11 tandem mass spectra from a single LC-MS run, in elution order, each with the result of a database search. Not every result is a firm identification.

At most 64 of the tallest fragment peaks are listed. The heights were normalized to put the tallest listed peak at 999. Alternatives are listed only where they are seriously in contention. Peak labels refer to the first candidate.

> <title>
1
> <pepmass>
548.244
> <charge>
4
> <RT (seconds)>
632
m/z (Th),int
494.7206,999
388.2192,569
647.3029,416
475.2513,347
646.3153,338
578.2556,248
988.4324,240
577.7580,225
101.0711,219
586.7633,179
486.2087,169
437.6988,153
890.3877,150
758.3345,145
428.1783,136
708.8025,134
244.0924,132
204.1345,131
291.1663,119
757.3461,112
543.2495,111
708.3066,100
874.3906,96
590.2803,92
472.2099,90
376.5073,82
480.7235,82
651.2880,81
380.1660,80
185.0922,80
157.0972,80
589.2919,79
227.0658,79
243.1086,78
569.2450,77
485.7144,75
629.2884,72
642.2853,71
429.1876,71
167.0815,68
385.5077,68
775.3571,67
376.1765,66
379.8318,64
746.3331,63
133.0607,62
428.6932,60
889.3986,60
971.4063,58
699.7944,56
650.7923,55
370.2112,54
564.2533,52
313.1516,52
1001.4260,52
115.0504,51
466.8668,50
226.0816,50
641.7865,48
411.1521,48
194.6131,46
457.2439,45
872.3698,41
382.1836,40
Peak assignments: 204.1345 -> y2 +GK, 291.1663 -> y3 +S, 388.2192 -> y4 +P, 194.6131 -> y4++, 475.2513 -> y5 +S, 590.2803 -> y6 +N[+0.9840], 647.3029 -> y7 +G, 775.3571 -> y8 +Q, 890.3877 -> y9 +D, 115.0504 -> b2 +GG, 243.1086 -> b3 +Q, 746.3331 -> b8, 874.3906 -> b9 +Q, 437.6988 -> b9++, 988.4324 -> b10 +N, 494.7206 -> b10++, 543.2495 -> b11++ +P, 586.7633 -> b12++ +S, 650.7923 -> b13++ +Q, 708.3066 -> b14++ +D, 370.2112 -> y4-H2O, 457.2439 -> y5-H2O, 629.2884 -> y7-H2O, 757.3461 -> y8-H2O, 758.3345 -> y8-NH3, 872.3698 -> y9-H2O, 1001.4260 -> y10-NH3, 226.0816 -> b3-NH3, 428.6932 -> b9-H2O++, 429.1876 -> b9-NH3++, 971.4063 -> b10-NH3, 485.7144 -> b10-H2O++, 486.2087 -> b10-NH3++, 577.7580 -> b12-H2O++, 578.2556 -> b12-NH3++, 641.7865 -> b13-H2O++, 642.2853 -> b13-NH3++, 699.7944 -> b14-NH3++, 157.0972 -> int PS-CO, 167.0815 -> int PS-H2O, 185.0922 -> int PS, 244.0924 -> int QD, 313.1516 -> int PSQ, 428.1783 -> int PSQD, 101.0711 -> imm Q, 651.2880 -> b13++ isotope, 708.8025 -> b14++ isotope
Putative peptide: GGQAHHGTQNPSQDQGN[+0.9840]SPSGK [likely, 80%]; else GGQAHHGTQNPSQDQ[+0.9840]GNSPSGK [unlikely, 15%]
Measured neutral mass: 2188.947 Da

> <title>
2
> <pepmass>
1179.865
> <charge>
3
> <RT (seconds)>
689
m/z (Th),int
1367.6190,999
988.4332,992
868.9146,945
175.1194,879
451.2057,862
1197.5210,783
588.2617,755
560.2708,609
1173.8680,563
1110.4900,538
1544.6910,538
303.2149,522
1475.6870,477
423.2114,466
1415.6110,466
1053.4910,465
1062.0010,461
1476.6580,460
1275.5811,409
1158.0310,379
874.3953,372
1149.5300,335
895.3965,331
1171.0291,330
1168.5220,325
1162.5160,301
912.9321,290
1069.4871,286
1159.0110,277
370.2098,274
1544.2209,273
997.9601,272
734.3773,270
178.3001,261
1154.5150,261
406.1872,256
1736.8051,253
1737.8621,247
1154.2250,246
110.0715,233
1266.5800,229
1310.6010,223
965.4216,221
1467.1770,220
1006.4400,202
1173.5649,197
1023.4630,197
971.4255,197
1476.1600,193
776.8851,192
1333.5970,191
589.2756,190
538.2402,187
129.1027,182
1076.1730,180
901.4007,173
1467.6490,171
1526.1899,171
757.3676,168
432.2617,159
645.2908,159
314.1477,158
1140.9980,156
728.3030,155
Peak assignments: 175.1194 -> y1 +R, 303.2149 -> y2 +K, 432.2617 -> y3 +E, 895.3965 -> y7, 1023.4630 -> y8 +Q, 1110.4900 -> y9 +S, 1197.5210 -> y10 +S, 1310.6010 -> y11 +L, 1367.6190 -> y12 +G, 776.8851 -> y14++ +GK, 1736.8051 -> y16 +PS, 868.9146 -> y16++, 997.9601 -> y19++ +GNS, 1062.0010 -> y20++ +Q, 1275.5811 -> y24++, 1475.6870 -> y28++, 1544.2209 -> y29++ +H, 314.1477 -> b4, 451.2057 -> b5 +H, 588.2617 -> b6 +H, 645.2908 -> b7 +G, 874.3953 -> b9 +TQ, 988.4332 -> b10 +N, 1415.6110 -> b14, 901.4007 -> b18++, 1171.0291 -> b24++, 1006.4400 -> y8-NH3, 1053.4910 -> y20-NH3++, 1266.5800 -> y24-H2O++, 1467.1770 -> y28-NH3++, 971.4255 -> b10-NH3, 1154.5150 -> b12-H2O, 1162.5160 -> b24-NH3++, 1544.6910 -> b31-H2O++, 423.2114 -> a5, 560.2708 -> a6, 1173.8680 -> prec-H2O+++, 370.2098 -> int PSGK, 110.0715 -> imm H
Putative peptide: GGQAHHGTQNPSQDQGNSPSGKGLSSQC[+57.0215]SN[+0.9840]TEKR [likely, 75%]; else GGQAHHGTQNPSQDQGNSPSGKGLSSQ[+0.9840]C[+57.0215]SNTEKR [unlikely, 15%]
Measured neutral mass: 3536.573 Da

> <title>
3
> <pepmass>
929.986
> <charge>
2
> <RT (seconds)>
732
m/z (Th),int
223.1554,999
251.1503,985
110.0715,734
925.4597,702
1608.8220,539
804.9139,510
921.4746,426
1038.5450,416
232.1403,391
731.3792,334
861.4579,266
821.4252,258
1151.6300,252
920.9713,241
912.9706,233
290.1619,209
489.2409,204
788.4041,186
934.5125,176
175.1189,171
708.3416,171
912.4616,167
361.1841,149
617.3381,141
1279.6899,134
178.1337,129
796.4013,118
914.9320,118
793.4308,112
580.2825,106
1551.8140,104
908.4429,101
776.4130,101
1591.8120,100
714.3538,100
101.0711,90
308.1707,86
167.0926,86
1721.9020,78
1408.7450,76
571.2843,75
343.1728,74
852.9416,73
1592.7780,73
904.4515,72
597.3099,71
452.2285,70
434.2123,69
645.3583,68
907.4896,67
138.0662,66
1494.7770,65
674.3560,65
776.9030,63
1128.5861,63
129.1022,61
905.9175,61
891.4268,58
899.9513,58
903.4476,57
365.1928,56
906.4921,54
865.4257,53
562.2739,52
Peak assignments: 175.1189 -> y1 +R, 232.1403 -> y2 +G, 361.1841 -> y3 +E, 489.2409 -> y4 +Q, 617.3381 -> y5 +K, 731.3792 -> y6 +N, 925.4597 -> y7 +H[+57.0215], 1038.5450 -> y8 +L, 1151.6300 -> y9 +L, 1279.6899 -> y10 +Q, 1494.7770 -> y12 +SQ, 1551.8140 -> y13 +G, 1608.8220 -> y14 +G, 804.9139 -> y14++, 1721.9020 -> y15 +L, 861.4579 -> y15++, 251.1503 -> b2 +HL, 308.1707 -> b3 +G, 365.1928 -> b4 +G, 452.2285 -> b5 +S, 580.2825 -> b6 +Q, 708.3416 -> b7 +Q, 821.4252 -> b8 +L, 934.5125 -> b9 +L, 1128.5861 -> b10 +H[+57.0215], 343.1728 -> y3-H2O, 714.3538 -> y6-NH3, 908.4429 -> y7-NH3, 796.4013 -> y14-NH3++, 852.9416 -> y15-NH3++, 290.1619 -> b3-H2O, 434.2123 -> b5-H2O, 562.2739 -> b6-H2O, 223.1554 -> a2, 793.4308 -> a8, 920.9713 -> prec-H2O++, 921.4746 -> prec-NH3++, 101.0711 -> imm Q, 110.0715 -> imm H
Putative peptide: HLGGSQQLLH[+57.0215]NKQEGR [likely, 75%]; else none of these [unlikely, 25%]
Measured neutral mass: 1857.957 Da

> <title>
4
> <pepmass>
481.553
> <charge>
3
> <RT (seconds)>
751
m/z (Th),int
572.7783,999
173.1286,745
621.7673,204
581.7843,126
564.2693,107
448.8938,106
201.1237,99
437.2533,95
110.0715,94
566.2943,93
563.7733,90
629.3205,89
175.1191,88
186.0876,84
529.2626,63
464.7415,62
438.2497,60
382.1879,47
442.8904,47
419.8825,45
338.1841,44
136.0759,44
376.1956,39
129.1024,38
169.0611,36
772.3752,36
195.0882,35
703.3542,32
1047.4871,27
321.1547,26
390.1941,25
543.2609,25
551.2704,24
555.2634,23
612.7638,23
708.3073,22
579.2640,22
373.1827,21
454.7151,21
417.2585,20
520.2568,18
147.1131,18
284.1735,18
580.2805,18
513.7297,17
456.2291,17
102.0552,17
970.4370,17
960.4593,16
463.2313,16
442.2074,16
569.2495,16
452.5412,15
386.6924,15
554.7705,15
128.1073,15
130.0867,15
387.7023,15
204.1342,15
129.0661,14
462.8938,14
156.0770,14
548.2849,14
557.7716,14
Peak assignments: 175.1191 -> y1 +R, 338.1841 -> y2 +Y, 437.2533 -> y3 +V, 566.2943 -> y4 +E, 703.3542 -> y5 +H, 513.7297 -> y7++ +RS[+79.9663], 621.7673 -> y9++ +SE, 452.5412 -> y10+++ +L, 201.1237 -> b2 +SL, 321.1547 -> y2-NH3, 548.2849 -> y4-H2O, 772.3752 -> y6-H3PO4, 386.6924 -> y6-H3PO4++, 464.7415 -> y7-H3PO4++, 529.2626 -> y8-H3PO4++, 569.2495 -> y8-H2O++, 572.7783 -> y9-H3PO4++, 612.7638 -> y9-H2O++, 629.3205 -> y10-H3PO4++, 390.1941 -> b7-H3PO4++, 454.7151 -> b8-H3PO4++, 173.1286 -> a2, 448.8938 -> prec-H3PO4+++, 373.1827 -> int SER, 102.0552 -> imm E, 110.0715 -> imm H, 136.0759 -> imm Y
Putative peptide: SLSERS[+79.9663]HEVYR [confident, 99%]
Mods: phosphorylation on S6
Theoretical neutral mass: 1441.6351 Da
Measured neutral mass: 1441.637 Da

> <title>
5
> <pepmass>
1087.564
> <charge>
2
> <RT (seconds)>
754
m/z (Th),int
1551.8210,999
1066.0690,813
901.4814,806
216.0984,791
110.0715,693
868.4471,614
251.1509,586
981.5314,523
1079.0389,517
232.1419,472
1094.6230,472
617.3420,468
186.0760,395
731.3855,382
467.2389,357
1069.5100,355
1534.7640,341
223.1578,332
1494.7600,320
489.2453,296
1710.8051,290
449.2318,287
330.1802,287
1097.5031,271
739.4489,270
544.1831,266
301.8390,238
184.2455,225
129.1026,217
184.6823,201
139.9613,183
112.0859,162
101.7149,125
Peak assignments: 232.1419 -> y2 +GR, 489.2453 -> y4 +QE, 617.3420 -> y5 +K, 731.3855 -> y6 +N, 868.4471 -> y7 +H, 981.5314 -> y8 +L, 1094.6230 -> y9 +L, 1551.8210 -> y14, 901.4814 -> y16++ +HL, 216.0984 -> int SQ, 223.1578 -> int HL-CO, 251.1509 -> int HL, 110.0715 -> imm H
Putative peptide: SQ[+0.9840]RHLGGSQQLLHNKQEGR [likely, 75%]; else SQRHLGGSQQLLHNKQEGR as its M+1 isotope [unlikely, 10%]; else none of these [unlikely, 15%]
Measured neutral mass: 2173.113 Da

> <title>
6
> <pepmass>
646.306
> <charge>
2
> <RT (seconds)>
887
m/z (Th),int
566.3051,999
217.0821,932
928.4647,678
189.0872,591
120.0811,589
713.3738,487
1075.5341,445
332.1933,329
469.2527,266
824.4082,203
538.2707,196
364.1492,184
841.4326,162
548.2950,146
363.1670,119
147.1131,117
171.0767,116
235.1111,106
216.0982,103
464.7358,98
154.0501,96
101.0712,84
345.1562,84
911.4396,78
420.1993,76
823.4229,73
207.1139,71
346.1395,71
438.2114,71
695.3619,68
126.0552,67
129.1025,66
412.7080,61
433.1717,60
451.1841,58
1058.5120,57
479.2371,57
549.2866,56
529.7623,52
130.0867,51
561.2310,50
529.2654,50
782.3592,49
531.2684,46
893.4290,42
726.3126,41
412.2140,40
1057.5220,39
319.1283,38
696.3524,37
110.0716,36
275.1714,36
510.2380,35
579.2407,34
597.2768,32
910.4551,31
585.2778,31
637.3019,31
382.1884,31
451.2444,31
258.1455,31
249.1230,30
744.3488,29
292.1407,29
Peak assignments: 147.1131 -> y1 +K, 275.1714 -> y2 +Q, 332.1933 -> y3 +G, 469.2527 -> y4 +H, 566.3051 -> y5 +P, 713.3738 -> y6 +F, 841.4326 -> y7 +Q, 928.4647 -> y8 +S, 464.7358 -> y8++, 1075.5341 -> y9 +F, 538.2707 -> y9++, 217.0821 -> b2 +SE, 364.1492 -> b3 +F, 451.1841 -> b4 +S, 579.2407 -> b5 +Q, 726.3126 -> b6 +F, 129.1025 -> y1-H2O, 130.0867 -> y1-NH3, 258.1455 -> y2-NH3, 451.2444 -> y4-H2O, 696.3524 -> y6-NH3, 824.4082 -> y7-NH3, 412.7080 -> y7-NH3++, 910.4551 -> y8-H2O, 911.4396 -> y8-NH3, 1057.5220 -> y9-H2O, 1058.5120 -> y9-NH3, 529.2654 -> y9-H2O++, 529.7623 -> y9-NH3++, 346.1395 -> b3-H2O, 433.1717 -> b4-H2O, 561.2310 -> b5-H2O, 189.0872 -> a2, 637.3019 -> prec-H2O++, 216.0982 -> int SQ, 292.1407 -> int PHG, 345.1562 -> int FSQ-H2O, 363.1670 -> int FSQ, 382.1884 -> int FPH, 420.1993 -> int PHGQ, 510.2380 -> int FSQF, 101.0712 -> imm Q, 110.0716 -> imm H, 120.0811 -> imm F
Putative peptide: SEFSQFPHGQK [confident, 99%]
Mods: none
Theoretical neutral mass: 1290.5993 Da
Measured neutral mass: 1290.597 Da

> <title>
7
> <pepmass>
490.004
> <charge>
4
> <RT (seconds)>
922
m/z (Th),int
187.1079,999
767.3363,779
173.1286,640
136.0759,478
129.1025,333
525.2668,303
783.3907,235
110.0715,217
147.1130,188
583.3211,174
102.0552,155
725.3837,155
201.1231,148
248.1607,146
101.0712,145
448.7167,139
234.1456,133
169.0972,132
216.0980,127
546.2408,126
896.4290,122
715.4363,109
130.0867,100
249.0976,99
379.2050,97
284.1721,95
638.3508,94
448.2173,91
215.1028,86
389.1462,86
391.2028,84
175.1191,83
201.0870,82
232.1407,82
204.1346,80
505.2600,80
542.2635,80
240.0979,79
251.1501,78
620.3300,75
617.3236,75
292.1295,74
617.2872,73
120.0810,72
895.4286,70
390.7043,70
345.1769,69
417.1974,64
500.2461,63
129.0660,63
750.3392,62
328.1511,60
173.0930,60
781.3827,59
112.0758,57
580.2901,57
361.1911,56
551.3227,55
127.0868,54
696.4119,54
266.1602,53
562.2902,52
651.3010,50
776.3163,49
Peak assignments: 175.1191 -> y1 +R, 232.1407 -> y2 +G, 781.3827 -> y6, 895.4286 -> y7 +N, 448.2173 -> y7++, 379.2050 -> b3 +QHL, 580.2901 -> b6 +GGS, 249.0976 -> b2-NH3, 725.3837 -> b13-H2O++, 101.0712 -> a1, 102.0552 -> imm E, 110.0715 -> imm H, 136.0759 -> imm Y
Putative peptide: QHLGGSQQLLNYKQ[+0.9840]EGR [unlikely, 20%]; else QHLGGSQQLLN[+0.9840]YKQEGR [unlikely, 10%]; else none of these [likely, 70%]
Measured neutral mass: 1955.987 Da

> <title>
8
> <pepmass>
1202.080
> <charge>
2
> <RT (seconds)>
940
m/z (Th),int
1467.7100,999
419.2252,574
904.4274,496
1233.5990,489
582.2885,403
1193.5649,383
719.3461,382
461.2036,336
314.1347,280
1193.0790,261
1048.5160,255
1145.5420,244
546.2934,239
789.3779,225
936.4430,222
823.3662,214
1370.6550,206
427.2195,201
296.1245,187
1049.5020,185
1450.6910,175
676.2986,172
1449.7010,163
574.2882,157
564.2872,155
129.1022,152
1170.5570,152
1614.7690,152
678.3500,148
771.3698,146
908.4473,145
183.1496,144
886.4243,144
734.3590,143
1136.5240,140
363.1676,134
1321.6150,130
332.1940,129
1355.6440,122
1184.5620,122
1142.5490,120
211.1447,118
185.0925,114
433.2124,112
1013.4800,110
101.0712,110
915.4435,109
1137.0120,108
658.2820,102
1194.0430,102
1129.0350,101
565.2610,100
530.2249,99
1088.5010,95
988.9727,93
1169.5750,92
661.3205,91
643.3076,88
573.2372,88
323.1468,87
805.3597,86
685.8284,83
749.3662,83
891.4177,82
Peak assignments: no ion series assigned
Putative peptide: unassigned
Measured neutral mass: 2402.145 Da

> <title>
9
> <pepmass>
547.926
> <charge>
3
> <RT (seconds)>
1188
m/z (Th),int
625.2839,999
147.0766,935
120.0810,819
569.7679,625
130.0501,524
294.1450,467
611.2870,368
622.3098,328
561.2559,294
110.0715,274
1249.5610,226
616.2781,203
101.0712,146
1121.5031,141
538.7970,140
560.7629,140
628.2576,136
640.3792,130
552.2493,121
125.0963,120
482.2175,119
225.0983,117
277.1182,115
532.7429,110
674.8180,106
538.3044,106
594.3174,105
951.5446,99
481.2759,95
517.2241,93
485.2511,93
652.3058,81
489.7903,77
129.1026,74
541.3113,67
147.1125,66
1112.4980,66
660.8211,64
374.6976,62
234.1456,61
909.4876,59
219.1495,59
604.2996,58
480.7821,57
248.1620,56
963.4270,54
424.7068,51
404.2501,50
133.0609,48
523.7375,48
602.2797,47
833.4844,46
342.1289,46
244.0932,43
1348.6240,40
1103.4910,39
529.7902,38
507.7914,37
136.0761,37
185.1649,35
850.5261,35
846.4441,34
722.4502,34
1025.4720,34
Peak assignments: 147.0766 -> y1 +Q, 294.1450 -> y2 +F, 225.0983 -> b2 +HS, 485.2511 -> b4 +LF, 622.3098 -> b5 +H, 424.7068 -> b7++ +PE, 963.4270 -> b8 +D, 482.2175 -> b8++, 532.7429 -> b9++ +T, 1121.5031 -> b10 +G, 561.2559 -> b10++, 1249.5610 -> b11 +Q, 625.2839 -> b11++, 1348.6240 -> b12 +V, 674.8180 -> b12++, 130.0501 -> y1-NH3, 277.1182 -> y2-NH3, 604.2996 -> b5-H2O, 523.7375 -> b9-H2O++, 1103.4910 -> b10-H2O, 552.2493 -> b10-H2O++, 616.2781 -> b11-H2O++, 594.3174 -> a5, 342.1289 -> int PED, 628.2576 -> int PEDTGQ, 101.0712 -> imm Q, 110.0715 -> imm H, 120.0810 -> imm F
Putative peptide: HSLFHPEDTGQVFQ [confident, 99%]
Mods: none
Theoretical neutral mass: 1640.7583 Da
Measured neutral mass: 1640.756 Da

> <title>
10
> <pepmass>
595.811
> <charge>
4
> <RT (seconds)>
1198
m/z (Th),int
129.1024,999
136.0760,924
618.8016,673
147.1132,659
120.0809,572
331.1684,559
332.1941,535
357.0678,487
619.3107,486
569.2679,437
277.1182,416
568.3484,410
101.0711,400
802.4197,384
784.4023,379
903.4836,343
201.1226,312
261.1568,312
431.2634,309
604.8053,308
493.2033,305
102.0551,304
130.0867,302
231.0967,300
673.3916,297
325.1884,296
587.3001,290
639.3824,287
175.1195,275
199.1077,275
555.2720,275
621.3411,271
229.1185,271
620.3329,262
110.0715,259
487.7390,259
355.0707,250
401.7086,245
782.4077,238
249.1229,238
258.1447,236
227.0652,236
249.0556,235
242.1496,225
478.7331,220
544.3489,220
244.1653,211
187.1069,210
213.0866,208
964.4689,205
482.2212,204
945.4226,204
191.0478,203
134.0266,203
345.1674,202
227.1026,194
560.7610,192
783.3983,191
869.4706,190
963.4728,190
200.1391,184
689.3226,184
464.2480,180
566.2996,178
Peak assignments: 147.1132 -> y1 +K, 261.1568 -> y2 +N, 332.1941 -> y3 +A, 431.2634 -> y4 +V, 544.3489 -> y5 +L, 673.3916 -> y6 +E, 903.4836 -> y8 +TE, 487.7390 -> b10++, 569.2679 -> b11++ +Y, 618.8016 -> b12++ +V, 129.1024 -> y1-H2O, 130.0867 -> y1-NH3, 782.4077 -> y14-NH3++, 478.7331 -> b10-H2O++, 560.7610 -> b11-NH3++, 101.0711 -> imm Q, 102.0551 -> imm E, 136.0760 -> imm Y
Putative peptide: GRKQGGSQ[+0.9840]SSYVLQTEELVANK [possible, 45%]; else GRKQ[+0.9840]GGSQSSYVLQTEELVANK [possible, 45%]
Measured neutral mass: 2379.215 Da

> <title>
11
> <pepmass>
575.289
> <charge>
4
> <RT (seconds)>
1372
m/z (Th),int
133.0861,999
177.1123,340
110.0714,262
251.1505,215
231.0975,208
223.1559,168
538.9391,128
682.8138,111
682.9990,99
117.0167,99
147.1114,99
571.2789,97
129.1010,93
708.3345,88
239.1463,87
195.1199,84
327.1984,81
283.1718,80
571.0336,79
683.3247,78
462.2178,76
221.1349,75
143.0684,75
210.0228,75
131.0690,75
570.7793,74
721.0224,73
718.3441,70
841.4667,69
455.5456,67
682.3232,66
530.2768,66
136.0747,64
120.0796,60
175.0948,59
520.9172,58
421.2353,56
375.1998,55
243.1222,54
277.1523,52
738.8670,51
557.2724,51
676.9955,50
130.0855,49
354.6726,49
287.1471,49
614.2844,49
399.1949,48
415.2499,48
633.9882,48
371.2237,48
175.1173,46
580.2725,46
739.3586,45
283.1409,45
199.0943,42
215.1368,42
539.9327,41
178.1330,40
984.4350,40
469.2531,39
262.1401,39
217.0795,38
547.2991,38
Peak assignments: 147.1114 -> y1 +K, 262.1401 -> y2 +D, 399.1949 -> y3 +H, 243.1222 -> y6+++ +GRD, 984.4350 -> y8 +QE, 614.2844 -> y10++ +N[+0.9840]K, 682.8138 -> y11++ +H, 455.5456 -> y11+++, 739.3586 -> y12++ +L, 683.3247 -> y18+++, 721.0224 -> y19+++ +L, 251.1505 -> b2 +HL, 580.2725 -> b6, 708.3345 -> b7 +Q, 354.6726 -> b7++, 633.9882 -> b17+++, 129.1010 -> y1-H2O, 130.0855 -> y1-NH3, 223.1559 -> a2, 570.7793 -> prec-H2O++++, 571.0336 -> prec-NH3++++, 110.0714 -> imm H
Putative peptide: HLGGSQQLLHN[+0.9840]KQEGRDHDK [likely, 70%]; else HLGGSQQLLHNKQ[+0.9840]EGRDHDK [unlikely, 25%]
Measured neutral mass: 2297.127 Da

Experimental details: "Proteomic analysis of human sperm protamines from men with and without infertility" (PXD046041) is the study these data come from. Sample origin: Homo sapiens. Sample conditions: material: sperm; extract: acid-extracted protamines, gel bands of protamine 1 and 2. The peptides result from digestion with trypsin. These spectra were measured on Orbitrap Fusion Lumos.